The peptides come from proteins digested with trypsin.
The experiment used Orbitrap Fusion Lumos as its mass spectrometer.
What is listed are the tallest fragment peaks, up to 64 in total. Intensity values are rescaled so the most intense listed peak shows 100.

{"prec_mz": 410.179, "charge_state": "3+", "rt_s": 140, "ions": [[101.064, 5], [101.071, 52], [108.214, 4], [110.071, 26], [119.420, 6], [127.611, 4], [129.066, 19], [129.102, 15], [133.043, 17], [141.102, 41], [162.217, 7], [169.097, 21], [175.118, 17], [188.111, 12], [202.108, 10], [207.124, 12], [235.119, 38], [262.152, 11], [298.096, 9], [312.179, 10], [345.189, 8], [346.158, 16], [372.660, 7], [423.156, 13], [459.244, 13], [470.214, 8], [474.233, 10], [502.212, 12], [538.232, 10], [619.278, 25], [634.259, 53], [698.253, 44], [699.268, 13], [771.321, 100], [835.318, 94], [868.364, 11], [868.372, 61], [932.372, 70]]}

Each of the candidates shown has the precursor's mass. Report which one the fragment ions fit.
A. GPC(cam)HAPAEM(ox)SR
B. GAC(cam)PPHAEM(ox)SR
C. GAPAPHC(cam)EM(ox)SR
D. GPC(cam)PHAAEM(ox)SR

Which one? C, GAPAPHC(cam)EM(ox)SR. Per candidate, the matched b and y ions number 4 for A, 5 for B, 9 for C and 4 for D.

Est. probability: 0.99
Assignments: a2 at 101.071, H immonium at 110.071, b2 at 129.066, C(cam) immonium at 133.043, internal AP-CO at 141.102, internal AP at 169.097, y1 at 175.118, internal PH-CO at 207.124, internal PH at 235.119, y2 at 262.152, internal HC(cam) at 298.096, y3-CH4SO at 345.189, b7²⁺ at 346.158, y4-CH4SO at 474.233, y8²⁺ at 502.212, y4 at 538.232, y5-CH4SO at 634.259, y5 at 698.253, y6-CH4SO at 771.321, y6 at 835.318, y7-CH4SO at 868.372, y7 at 932.372